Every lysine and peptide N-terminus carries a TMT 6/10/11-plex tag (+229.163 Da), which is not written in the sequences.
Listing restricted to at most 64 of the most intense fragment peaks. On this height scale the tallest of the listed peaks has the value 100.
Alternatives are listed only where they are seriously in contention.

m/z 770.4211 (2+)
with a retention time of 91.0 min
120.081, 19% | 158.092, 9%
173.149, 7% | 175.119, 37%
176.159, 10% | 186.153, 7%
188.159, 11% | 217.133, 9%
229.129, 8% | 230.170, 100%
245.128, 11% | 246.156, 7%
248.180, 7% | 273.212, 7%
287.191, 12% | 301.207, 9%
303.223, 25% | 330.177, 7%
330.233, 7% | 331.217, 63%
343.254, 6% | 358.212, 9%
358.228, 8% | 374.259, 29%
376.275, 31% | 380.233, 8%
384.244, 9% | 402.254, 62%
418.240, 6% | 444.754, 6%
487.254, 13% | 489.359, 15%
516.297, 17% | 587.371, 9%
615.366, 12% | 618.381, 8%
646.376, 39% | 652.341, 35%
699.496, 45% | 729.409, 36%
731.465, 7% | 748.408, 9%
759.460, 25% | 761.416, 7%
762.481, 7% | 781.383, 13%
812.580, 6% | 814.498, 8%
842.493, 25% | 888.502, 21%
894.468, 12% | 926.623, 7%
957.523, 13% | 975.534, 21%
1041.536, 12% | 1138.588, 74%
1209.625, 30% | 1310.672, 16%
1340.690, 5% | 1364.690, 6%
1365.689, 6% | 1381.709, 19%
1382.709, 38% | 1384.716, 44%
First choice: TAPFLESFATAR
Probability: 0.99
Formula: C68[13C]4H111N16[15N]O20; Precursor mass error: -1.3 ppm; Matched intensity: 61%; Taxon: Drosophila melanogaster
Assigned peaks: y1 175.119 | y2 246.156 | y4 418.240 | y6 652.341 | y7 781.383 | y8 894.468 | y9 1041.536 | y10 1138.588 | y11 1209.625 | b1 331.217 | b2 402.254 | b4 646.376 | b5 759.460 | b6 888.502 | b7 975.534 | y1-NH3 158.092 | y2-NH3 229.129 | y3-NH3 330.177 | b2-H2O 384.244 | b7-H2O 957.523 | a1 303.223 | a2 374.259 | a4 618.381 | a5 731.465 | precursor-H2O++ 761.416 | PF-CO internal 217.133 | PF internal 245.128 | PFL internal 358.212 | PFLE internal 487.254 | Imm-F 120.081 | whole tag 230.170
Another precursor seems to contribute: ATNVNLPILK/2 at m/z 770.99, with y1 376.275 | y2 489.359 | b3 516.297 | b4 615.366 | y4 699.496 | b5 729.409 | y5 812.580 | b6 842.493 | y6 926.623

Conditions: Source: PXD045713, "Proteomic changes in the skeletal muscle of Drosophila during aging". The sample is from Drosophila melanogaster. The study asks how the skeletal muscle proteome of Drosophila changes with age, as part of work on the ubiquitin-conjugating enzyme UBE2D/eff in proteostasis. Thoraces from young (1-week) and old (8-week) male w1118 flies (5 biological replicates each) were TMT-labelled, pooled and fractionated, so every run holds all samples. Experimental condition: run type: fraction series; strain: w1118; material: thorax (skeletal muscle), male; mixed conditions: age 1 week and 8 weeks; fraction: 6. The digesting enzyme was trypsin. Mass spectrometer: Orbitrap Fusion. Fragmentation method: HCD.